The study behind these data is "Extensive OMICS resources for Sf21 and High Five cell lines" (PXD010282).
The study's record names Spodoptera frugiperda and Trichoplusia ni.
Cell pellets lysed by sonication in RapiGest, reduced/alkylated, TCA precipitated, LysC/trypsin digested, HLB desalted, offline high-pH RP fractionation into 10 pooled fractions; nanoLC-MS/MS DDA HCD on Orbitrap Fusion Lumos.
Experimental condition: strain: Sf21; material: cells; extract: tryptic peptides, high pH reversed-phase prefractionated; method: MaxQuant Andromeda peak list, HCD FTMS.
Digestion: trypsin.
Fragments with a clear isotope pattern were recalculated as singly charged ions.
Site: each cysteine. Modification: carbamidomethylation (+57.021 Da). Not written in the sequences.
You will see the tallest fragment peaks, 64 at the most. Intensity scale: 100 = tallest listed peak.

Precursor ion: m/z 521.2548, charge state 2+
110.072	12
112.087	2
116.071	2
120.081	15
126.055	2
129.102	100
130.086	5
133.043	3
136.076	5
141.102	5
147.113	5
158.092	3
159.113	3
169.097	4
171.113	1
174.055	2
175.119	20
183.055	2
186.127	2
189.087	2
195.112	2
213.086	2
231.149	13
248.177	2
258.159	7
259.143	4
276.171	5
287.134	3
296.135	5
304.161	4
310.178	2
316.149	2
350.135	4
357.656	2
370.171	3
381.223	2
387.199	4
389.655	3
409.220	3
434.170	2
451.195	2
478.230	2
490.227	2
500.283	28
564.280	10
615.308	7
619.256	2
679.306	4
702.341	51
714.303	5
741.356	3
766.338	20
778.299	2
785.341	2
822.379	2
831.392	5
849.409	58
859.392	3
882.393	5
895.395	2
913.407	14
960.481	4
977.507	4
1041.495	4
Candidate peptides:
* KFSDLM(ox)ER [secure, 99%]
Mods: oxidation on M6 | Elemental formula: C44H72N12O15S | Precursor mass error: -1.0 ppm | Share of listed intensity explained: 55% | Cleavages seen: 7 of 7 | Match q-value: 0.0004 | Precursor neutral mass: 1040.495 Da | Order not shown by the fragments: none
Assignments: y(1) (175.12) | y(2) (304.16) | y(3) (451.20) | y(4) (564.28) | y(5) (679.31) | y(6) (766.34) | y(7) (913.41) | b(2) (276.17) | b(4) (478.23) | y(1)-NH3 (158.09) | y(2)-NH3 (287.13) | y(3)-CH4SO (387.20) | y(3)-NH3 (434.17) | y(4)-CH4SO (500.28) | y(5)-CH4SO (615.31) | y(6)-CH4SO (702.34) | y(7)-CH4SO (849.41) | y(7)-H2O (895.40) | b(2)-H2O (258.16) | b(2)-NH3 (259.14) | a(2) (248.18) | p (1041.50) | int. SDL (316.15) | int. FSD (350.14) | imm. R-NH3 (112.09) | imm. F (120.08)